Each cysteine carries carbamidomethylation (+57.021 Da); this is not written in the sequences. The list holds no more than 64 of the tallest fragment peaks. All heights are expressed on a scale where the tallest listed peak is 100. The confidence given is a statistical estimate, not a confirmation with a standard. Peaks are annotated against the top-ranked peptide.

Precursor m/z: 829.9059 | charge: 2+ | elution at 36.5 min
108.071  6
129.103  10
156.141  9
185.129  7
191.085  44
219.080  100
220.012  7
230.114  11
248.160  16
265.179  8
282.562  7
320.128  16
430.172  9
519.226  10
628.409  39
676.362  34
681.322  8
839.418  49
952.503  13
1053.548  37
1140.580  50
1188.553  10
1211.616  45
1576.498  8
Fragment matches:
mz,ion
129.103,y1-18
191.085,a2
219.080,b2
230.114,int. TQ
248.160,y2
320.128,b3
430.172,b4-18
519.226,b5
676.362,y6
839.418,y7
952.503,y8
1053.548,y9
1140.580,y10
1211.616,y11
Leading candidate: M[+15.9949]ATQASTLYSNNITK (near certain, 99%)
PTMs: oxidation on M1
Calculated monoisotopic mass: 1657.7981 Da
Precursor error: -0.5 ppm
Share of listed intensity explained: 80%
Bonds covered: 9 of 14
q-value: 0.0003
Protein match: NAD(P) transhydrogenase, mitochondrial (NNT, Q13423)
Species: Homo sapiens
Order not shown by the fragments: M1-A2, S10-I13, T14-K15

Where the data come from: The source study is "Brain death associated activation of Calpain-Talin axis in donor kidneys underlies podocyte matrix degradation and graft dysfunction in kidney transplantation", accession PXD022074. The sample analysed here came from Homo sapiens. Experimental condition: run type: fraction series; material: kidney cortex biopsy, pooled; fraction: gel slice 06. Cleavage enzyme: trypsin. Recorded on Q Exactive HF.